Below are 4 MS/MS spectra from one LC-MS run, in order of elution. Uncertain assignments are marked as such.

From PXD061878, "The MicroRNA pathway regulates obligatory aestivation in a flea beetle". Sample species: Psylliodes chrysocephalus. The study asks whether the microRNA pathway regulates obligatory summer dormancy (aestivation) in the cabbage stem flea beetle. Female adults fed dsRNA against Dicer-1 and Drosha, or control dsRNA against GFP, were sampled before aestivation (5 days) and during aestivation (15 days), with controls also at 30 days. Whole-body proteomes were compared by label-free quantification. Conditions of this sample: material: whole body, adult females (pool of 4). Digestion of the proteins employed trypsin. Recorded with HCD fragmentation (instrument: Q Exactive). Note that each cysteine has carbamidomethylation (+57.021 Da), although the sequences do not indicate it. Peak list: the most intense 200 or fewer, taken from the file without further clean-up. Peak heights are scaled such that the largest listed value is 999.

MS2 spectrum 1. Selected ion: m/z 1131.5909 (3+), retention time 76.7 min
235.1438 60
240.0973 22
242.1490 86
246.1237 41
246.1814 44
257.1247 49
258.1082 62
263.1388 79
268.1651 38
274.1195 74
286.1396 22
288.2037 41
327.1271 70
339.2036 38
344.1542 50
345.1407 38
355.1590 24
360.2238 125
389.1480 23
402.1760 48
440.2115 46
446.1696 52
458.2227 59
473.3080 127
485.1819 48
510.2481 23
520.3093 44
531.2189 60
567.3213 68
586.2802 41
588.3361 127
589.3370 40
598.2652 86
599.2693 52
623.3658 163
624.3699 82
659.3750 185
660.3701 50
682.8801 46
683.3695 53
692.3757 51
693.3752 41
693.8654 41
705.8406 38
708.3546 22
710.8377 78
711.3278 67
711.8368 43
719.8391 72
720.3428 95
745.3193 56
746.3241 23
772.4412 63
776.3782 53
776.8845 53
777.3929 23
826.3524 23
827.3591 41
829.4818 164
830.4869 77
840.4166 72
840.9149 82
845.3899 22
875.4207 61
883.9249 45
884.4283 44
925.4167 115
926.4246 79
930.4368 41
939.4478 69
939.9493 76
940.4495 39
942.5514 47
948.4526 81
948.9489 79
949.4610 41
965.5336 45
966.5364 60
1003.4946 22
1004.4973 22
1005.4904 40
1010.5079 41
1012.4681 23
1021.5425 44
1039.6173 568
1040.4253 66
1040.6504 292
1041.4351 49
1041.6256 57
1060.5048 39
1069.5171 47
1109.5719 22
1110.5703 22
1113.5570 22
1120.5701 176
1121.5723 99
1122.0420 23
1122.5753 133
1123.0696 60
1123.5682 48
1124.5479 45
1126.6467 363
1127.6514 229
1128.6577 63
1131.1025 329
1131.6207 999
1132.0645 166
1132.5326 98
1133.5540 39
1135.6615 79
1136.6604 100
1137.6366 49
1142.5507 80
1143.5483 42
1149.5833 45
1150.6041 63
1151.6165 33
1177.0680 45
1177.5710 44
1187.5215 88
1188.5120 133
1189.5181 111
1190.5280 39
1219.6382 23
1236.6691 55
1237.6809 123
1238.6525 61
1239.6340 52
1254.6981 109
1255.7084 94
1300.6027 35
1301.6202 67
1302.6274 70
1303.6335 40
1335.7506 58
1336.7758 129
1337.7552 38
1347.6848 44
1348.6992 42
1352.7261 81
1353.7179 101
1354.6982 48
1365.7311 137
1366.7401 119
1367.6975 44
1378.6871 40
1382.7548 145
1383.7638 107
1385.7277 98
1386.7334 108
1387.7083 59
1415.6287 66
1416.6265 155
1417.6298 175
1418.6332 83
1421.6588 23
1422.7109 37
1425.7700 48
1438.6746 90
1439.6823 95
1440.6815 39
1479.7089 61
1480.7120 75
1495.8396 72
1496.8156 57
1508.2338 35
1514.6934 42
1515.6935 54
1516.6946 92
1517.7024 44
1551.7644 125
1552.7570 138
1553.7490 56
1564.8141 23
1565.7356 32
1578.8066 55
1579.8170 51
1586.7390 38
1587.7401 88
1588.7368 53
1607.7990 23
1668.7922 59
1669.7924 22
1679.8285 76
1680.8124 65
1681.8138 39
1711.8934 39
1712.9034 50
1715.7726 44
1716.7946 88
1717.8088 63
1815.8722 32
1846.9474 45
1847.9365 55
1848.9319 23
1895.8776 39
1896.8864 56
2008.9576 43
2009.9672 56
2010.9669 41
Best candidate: SWQEPQHFPTSLIQSEIQQSPLGLADINVK via the M+2 peak (very likely); or SWQEPQHFPTSLIQSEIQ(+0.98)QSPLGLADINVK via the M+1 peak (long shot)
The 1 Da shift has two readings: isotope or deamidation.
Fragment annotation under the best match:
240.0973  int QE-H2O
242.1490  int IQ
246.1237  a(2)
246.1814  y(2)
257.1247  int QQ
258.1082  int QE
268.1651  int PLG
274.1195  b(2)
286.1396  int PTS
327.1271  int QSE-H2O
344.1542  int QQS
345.1407  int QSE
355.1590  int QEP
360.2238  y(3)
402.1760  b(3)
458.2227  int IQSE
473.3080  y(4)
510.2481  int PQHF
520.3093  y(10)++
531.2189  b(4)
588.3361  y(5)
589.3370  y(5) 13C
659.3750  y(6)
682.8801  y(13)-H2O++
683.3695  y(13)-NH3++
710.8377  b(12)-H2O++
711.3278  b(12)-NH3++
719.8391  b(12)++
720.3428  b(12)++ 13C
772.4412  y(7)
776.3782  b(13)++
776.8845  b(13)++ 13C
777.3929  b(13)++ 13C2
829.4818  y(8)
830.4869  y(8) 13C
840.4166  b(14)++
840.9149  b(14)++ 13C
875.4207  b(15)-NH3++
883.9249  b(15)++
884.4283  b(15)++ 13C
939.4478  b(16)-H2O++
939.9493  b(16)-H2O++ 13C
940.4495  b(16)-H2O++ 13C2
942.5514  y(9)
948.4526  b(16)++
948.9489  b(16)++ 13C
1039.6173  y(10)
1060.5048  b(18)-NH3++
1124.5479  b(19)-NH3++
1126.6467  y(11)
1127.6514  y(11) 13C
1128.6577  y(11) 13C2
1237.6809  y(12)-NH3
1254.6981  y(12)
1255.7084  y(12) 13C
1301.6202  b(23)-NH3++
1365.7311  y(13)-NH3
1366.7401  y(13)-NH3 13C
1382.7548  y(13)
1383.7638  y(13) 13C
1421.6588  b(12)-NH3
1438.6746  b(12)
1439.6823  b(12) 13C
1440.6815  b(12) 13C2
1495.8396  y(14)
1551.7644  b(13)
1552.7570  b(13) 13C
1553.7490  b(13) 13C2
1679.8285  b(14)
1711.8934  y(16)
1712.9034  y(16) 13C
1895.8776  b(16)
1896.8864  b(16) 13C
2008.9576  b(17)
2009.9672  b(17) 13C
2010.9669  b(17) 13C2

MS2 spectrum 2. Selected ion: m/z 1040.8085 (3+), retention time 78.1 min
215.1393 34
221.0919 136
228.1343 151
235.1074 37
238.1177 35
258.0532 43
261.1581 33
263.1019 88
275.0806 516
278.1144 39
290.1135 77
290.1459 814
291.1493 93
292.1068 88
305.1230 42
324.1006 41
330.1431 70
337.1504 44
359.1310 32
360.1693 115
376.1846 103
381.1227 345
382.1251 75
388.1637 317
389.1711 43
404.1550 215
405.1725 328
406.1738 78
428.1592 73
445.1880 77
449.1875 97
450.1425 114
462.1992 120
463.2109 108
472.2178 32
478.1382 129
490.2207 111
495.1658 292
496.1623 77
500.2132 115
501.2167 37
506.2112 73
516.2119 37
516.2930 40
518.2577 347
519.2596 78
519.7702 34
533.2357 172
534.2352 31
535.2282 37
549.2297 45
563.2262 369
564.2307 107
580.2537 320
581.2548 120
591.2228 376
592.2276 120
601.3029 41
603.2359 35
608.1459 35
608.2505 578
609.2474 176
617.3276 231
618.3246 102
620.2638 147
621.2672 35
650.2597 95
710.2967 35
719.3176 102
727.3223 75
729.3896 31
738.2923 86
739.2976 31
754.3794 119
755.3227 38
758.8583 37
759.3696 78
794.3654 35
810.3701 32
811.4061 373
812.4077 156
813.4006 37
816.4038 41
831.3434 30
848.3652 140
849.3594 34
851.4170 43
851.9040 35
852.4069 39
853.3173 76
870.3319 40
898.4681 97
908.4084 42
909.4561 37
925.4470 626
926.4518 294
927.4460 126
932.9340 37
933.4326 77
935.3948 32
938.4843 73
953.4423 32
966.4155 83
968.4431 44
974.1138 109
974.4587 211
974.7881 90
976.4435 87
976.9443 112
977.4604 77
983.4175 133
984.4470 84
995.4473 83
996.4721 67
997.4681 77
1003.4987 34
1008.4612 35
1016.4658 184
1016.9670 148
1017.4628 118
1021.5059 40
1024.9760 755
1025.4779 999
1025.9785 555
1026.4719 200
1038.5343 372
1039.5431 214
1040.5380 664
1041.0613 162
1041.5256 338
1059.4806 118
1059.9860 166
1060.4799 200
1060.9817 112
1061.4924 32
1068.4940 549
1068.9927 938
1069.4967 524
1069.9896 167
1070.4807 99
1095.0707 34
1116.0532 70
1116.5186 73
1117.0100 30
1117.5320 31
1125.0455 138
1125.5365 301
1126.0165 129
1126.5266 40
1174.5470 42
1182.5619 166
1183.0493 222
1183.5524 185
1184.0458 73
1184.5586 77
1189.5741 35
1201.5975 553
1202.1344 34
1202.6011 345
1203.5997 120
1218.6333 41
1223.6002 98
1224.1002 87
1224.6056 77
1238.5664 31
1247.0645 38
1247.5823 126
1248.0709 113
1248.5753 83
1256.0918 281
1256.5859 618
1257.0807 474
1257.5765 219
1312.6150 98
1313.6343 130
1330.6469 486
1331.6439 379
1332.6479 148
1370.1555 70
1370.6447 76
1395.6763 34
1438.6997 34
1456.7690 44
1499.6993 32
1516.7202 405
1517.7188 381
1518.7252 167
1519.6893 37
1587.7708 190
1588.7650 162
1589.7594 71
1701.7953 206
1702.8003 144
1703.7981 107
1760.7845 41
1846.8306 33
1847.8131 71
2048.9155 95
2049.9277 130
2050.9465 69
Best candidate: GYCNIFDISPSYNAWEYINGHVIDDR via the M+2 peak (near certain)
Fragment annotation:
221.0919  b(2)
228.1343  int NI
235.1074  int FD-CO
261.1581  int IF
263.1019  int FD
275.0806  int CN
278.1144  int YN
290.1459  y(2)
291.1493  y(2) 13C
324.1006  int YC
376.1846  int IFD
381.1227  b(3)
382.1251  b(3) 13C
388.1637  int CNI
389.1711  int CNI 13C
405.1725  y(3)
406.1738  y(3) 13C
462.1992  int PSYN
478.1382  b(4)-NH3
495.1658  b(4)
518.2577  y(4)
519.2596  y(4) 13C
519.7702  y(9)++
533.2357  int PSYNA
534.2352  int PSYNA 13C
535.2282  int YNAW
580.2537  a(5)
581.2548  a(5) 13C
591.2228  b(5)-NH3
592.2276  b(5)-NH3 13C
601.3029  y(10)++
608.2505  b(5)
617.3276  y(5)
719.3176  int PSYNAW
727.3223  a(6)
738.2923  b(6)-NH3
739.2976  b(6)-NH3 13C
754.3794  y(6)
755.3227  b(6)
758.8583  y(12)++
811.4061  y(7)
812.4077  y(7) 13C
853.3173  b(7)-NH3
925.4470  y(8)
926.4518  y(8) 13C
932.9340  y(15)++
933.4326  y(15)++ 13C
966.4155  b(8)-NH3
976.4435  y(16)++
976.9443  y(16)++ 13C
983.4175  b(8)
1016.4658  y(17)-NH3++
1016.9670  y(17)-NH3++ 13C
1017.4628  y(17)-NH3++ 13C2
1021.5059  y(9)-NH3
1024.9760  y(17)++
1025.4779  y(17)++ 13C
1025.9785  y(17)++ 13C2
1026.4719  y(17)++ 13C3
1038.5343  y(9)
1039.5431  y(9) 13C
1040.5380  y(9) 13C2
1059.4806  y(18)-H2O++
1059.9860  y(18)-H2O++ 13C
1060.4799  y(18)-H2O++ 13C2
1060.9817  y(18)-H2O++ 13C3
1068.4940  y(18)++
1068.9927  y(18)++ 13C
1069.4967  y(18)++ 13C2
1069.9896  y(18)++ 13C3
1116.5186  y(19)-NH3++
1125.0455  y(19)++
1182.5619  y(20)++
1201.5975  y(10)
1202.6011  y(10) 13C
1203.5997  y(10) 13C2
1247.0645  y(21)-H2O++
1247.5823  y(21)-NH3++
1256.0918  y(21)++
1256.5859  y(21)++ 13C
1257.0807  y(21)++ 13C2
1257.5765  y(21)++ 13C3
1312.6150  y(22)++
1330.6469  y(11)
1331.6439  y(11) 13C
1332.6479  y(11) 13C2
1499.6993  y(12)-NH3
1516.7202  y(12)
1517.7188  y(12) 13C
1518.7252  y(12) 13C2
1587.7708  y(13)
1588.7650  y(13) 13C
1589.7594  y(13) 13C2
1701.7953  y(14)
1702.8003  y(14) 13C
1703.7981  y(14) 13C2
1846.8306  y(15)-H2O
1847.8131  y(15)-NH3

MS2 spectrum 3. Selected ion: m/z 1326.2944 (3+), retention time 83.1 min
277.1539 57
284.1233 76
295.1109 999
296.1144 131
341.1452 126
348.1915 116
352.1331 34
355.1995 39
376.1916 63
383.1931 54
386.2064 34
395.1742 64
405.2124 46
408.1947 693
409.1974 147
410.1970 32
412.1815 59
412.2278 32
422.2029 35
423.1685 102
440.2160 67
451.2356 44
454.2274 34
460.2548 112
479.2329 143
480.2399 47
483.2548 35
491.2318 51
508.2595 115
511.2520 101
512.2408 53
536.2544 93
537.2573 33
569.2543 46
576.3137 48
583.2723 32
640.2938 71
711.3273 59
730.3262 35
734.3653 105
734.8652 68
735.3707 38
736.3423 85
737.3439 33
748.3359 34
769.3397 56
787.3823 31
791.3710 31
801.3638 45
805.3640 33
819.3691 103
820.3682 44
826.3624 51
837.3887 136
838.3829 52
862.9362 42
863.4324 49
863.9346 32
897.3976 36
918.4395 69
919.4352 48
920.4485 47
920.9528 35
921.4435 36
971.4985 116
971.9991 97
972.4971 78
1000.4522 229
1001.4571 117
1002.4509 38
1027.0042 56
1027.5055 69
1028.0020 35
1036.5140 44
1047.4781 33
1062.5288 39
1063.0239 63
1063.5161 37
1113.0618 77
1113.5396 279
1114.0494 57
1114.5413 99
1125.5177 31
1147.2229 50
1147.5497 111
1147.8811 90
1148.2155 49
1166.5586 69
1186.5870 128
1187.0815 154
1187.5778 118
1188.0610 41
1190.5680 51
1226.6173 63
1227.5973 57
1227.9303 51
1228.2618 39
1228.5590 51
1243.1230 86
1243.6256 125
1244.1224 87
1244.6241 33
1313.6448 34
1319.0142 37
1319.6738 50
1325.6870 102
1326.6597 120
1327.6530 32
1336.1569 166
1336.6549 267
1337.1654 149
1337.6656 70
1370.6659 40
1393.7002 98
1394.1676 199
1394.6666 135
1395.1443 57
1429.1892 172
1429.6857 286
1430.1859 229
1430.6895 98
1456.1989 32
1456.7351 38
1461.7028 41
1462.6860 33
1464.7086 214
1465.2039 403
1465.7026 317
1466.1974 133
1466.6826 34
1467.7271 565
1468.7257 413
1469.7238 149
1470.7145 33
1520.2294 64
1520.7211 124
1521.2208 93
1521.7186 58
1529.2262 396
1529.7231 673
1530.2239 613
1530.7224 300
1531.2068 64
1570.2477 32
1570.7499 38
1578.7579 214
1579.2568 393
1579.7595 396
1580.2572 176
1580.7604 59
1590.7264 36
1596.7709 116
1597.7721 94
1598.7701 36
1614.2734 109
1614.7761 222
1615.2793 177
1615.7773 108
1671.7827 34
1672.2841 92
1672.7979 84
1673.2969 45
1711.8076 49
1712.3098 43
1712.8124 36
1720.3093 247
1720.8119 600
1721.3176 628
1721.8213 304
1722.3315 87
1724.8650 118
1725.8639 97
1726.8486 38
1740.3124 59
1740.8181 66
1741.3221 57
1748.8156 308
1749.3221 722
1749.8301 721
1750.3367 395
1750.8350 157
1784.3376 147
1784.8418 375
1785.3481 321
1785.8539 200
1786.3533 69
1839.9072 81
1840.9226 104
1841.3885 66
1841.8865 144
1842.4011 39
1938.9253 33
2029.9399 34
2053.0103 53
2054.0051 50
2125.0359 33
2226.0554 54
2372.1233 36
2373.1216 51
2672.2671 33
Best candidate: MYLAGPDAVEAADWLFTANVDKEPGSIIYTCSLNSR via the M+2 peak (very likely)
Fragment annotation:
277.1539  int YL
284.1233  int PDA
295.1109  b(2)
296.1144  b(2) 13C
341.1452  int AGPD
348.1915  int YLA
355.1995  int KEP
376.1916  y(3)
383.1931  int PDAV
386.2064  int TANV
405.2124  int YLAG
408.1947  b(3)
409.1974  b(3) 13C
410.1970  b(3) 13C2
451.2356  a(4)
479.2329  b(4)
480.2399  b(4) 13C
508.2595  a(5)
536.2544  b(5)
537.2573  b(5) 13C
576.3137  y(5)
583.2723  int PDAVEA
730.3262  b(7)-H2O
734.3653  y(13)++
734.8652  y(13)++ 13C
735.3707  y(13)++ 13C2
736.3423  y(6)
737.3439  y(6) 13C
748.3359  b(7)
791.3710  a(8)
801.3638  b(8)-H2O
819.3691  b(8)
820.3682  b(8) 13C
837.3887  y(7)
862.9362  y(15)++
863.4324  y(15)++ 13C
863.9346  y(15)++ 13C2
918.4395  b(9)
919.4352  b(9) 13C
1000.4522  y(8)
1001.4571  y(8) 13C
1027.0042  y(18)++
1027.5055  y(18)++ 13C
1028.0020  y(18)++ 13C2
1047.4781  b(10)
1062.5288  y(19)++
1063.0239  y(19)++ 13C
1063.5161  y(19)++ 13C2
1113.0618  y(20)++
1113.5396  y(9)
1114.5413  y(9) 13C
1186.5870  y(21)++
1187.0815  y(21)++ 13C
1187.5778  y(21)++ 13C2
1226.6173  y(10)
1227.5973  y(34)+++
1227.9303  y(34)+++ 13C
1228.2618  y(34)+++ 13C2
1243.1230  y(22)++
1243.6256  y(22)++ 13C
1244.1224  y(22)++ 13C2
1244.6241  y(22)++ 13C3
1313.6448  y(11)
1336.1569  y(23)++
1336.6549  y(23)++ 13C
1337.1654  y(23)++ 13C2
1337.6656  y(23)++ 13C3
1370.6659  y(12)
1393.7002  y(24)++
1429.1892  y(25)++
1429.6857  y(25)++ 13C
1430.1859  y(25)++ 13C2
1430.6895  y(25)++ 13C3
1456.1989  y(26)-NH3++
1464.7086  y(26)++
1465.2039  y(26)++ 13C
1465.7026  y(26)++ 13C2
1466.1974  y(26)++ 13C3
1467.7271  y(13)
1468.7257  y(13) 13C
1469.7238  y(13) 13C2
1470.7145  y(13) 13C3
1520.2294  y(27)-H2O++
1520.7211  y(27)-H2O++ 13C
1521.2208  y(27)-H2O++ 13C2
1521.7186  y(27)-H2O++ 13C3
1529.2262  y(27)++
1529.7231  y(27)++ 13C
1530.2239  y(27)++ 13C2
1530.7224  y(27)++ 13C3
1570.2477  y(28)-NH3++
1570.7499  y(28)-NH3++ 13C
1578.7579  y(28)++
1579.2568  y(28)++ 13C
1579.7595  y(28)++ 13C2
1580.2572  y(28)++ 13C3
1596.7709  y(14)
1597.7721  y(14) 13C
1598.7701  y(14) 13C2
1614.2734  y(29)++
1614.7761  y(29)++ 13C
1615.2793  y(29)++ 13C2
1615.7773  y(29)++ 13C3
1671.7827  y(30)++
1672.2841  y(30)++ 13C
1672.7979  y(30)++ 13C2
1673.2969  y(30)++ 13C3
1711.8076  y(31)-NH3++
1712.3098  y(31)-NH3++ 13C
1712.8124  y(31)-NH3++ 13C2
1720.3093  y(31)++
1720.8119  y(31)++ 13C
1721.3176  y(31)++ 13C2
1721.8213  y(31)++ 13C3
1724.8650  y(15)
1725.8639  y(15) 13C
1740.3124  y(32)-NH3++
1740.8181  y(32)-NH3++ 13C
1741.3221  y(32)-NH3++ 13C2
1748.8156  y(32)++
1749.3221  y(32)++ 13C
1749.8301  y(32)++ 13C2
1750.3367  y(32)++ 13C3
1784.3376  y(33)++
1784.8418  y(33)++ 13C
1785.3481  y(33)++ 13C2
1785.8539  y(33)++ 13C3
1839.9072  y(16)
1840.9226  y(34)++
1938.9253  y(17)
2053.0103  y(18)
2054.0051  y(18) 13C
2372.1233  y(21)
2373.1216  y(21) 13C

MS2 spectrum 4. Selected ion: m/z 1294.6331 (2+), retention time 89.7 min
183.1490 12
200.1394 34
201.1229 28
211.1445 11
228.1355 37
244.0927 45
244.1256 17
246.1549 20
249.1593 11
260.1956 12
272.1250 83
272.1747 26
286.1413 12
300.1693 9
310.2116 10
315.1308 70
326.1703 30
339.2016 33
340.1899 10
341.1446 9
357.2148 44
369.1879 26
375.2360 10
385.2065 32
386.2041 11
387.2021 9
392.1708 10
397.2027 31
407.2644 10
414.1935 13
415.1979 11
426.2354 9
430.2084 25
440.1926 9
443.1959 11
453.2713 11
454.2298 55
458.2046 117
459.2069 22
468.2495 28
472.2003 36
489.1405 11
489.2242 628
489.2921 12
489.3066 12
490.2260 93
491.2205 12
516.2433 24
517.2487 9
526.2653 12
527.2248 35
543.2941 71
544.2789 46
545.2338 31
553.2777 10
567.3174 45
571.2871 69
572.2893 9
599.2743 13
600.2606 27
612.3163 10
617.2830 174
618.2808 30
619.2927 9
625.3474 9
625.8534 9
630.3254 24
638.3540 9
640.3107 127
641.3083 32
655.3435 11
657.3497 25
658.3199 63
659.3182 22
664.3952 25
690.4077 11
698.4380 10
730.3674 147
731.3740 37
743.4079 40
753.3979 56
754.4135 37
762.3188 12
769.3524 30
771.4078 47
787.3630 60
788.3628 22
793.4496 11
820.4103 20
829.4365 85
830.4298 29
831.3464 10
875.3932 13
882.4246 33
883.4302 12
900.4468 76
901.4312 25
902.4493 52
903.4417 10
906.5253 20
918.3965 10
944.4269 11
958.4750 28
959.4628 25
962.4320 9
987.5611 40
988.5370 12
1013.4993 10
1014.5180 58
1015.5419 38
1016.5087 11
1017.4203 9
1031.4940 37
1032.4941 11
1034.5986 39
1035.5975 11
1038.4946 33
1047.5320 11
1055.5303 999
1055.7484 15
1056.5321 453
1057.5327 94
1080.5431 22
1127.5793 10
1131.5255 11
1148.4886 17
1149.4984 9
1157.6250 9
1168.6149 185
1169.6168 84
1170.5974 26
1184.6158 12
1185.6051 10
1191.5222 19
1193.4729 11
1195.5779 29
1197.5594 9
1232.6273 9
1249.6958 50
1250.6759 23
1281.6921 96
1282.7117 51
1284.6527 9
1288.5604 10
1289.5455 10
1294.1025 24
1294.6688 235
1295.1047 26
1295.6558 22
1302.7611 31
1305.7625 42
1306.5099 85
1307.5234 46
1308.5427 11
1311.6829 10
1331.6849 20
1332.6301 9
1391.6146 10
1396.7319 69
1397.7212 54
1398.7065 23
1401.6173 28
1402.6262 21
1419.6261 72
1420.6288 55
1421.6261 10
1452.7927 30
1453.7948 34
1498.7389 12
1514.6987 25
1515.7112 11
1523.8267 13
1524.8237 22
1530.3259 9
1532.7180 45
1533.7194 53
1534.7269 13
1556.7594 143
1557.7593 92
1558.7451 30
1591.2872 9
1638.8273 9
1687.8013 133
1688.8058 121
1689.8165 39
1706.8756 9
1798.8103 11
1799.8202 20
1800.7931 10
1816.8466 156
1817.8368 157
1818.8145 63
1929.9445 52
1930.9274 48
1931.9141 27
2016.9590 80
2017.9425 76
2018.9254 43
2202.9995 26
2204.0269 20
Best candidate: DQAVCGSCWAFGTIGALEGSLFLK via the M+1 peak (toss-up)
Fragment annotation:
244.0927  b(2)
260.1956  y(2)
315.1308  b(3)
386.2041  a(4)
407.2644  y(3)
414.1935  b(4)
664.3952  y(6)
793.4496  y(7)
906.5253  y(8)
1034.5986  y(10)
1035.5975  y(10) 13C
1305.7625  y(13)
1452.7927  y(14)
1453.7948  y(14) 13C
1523.8267  y(15)
1524.8237  y(15) 13C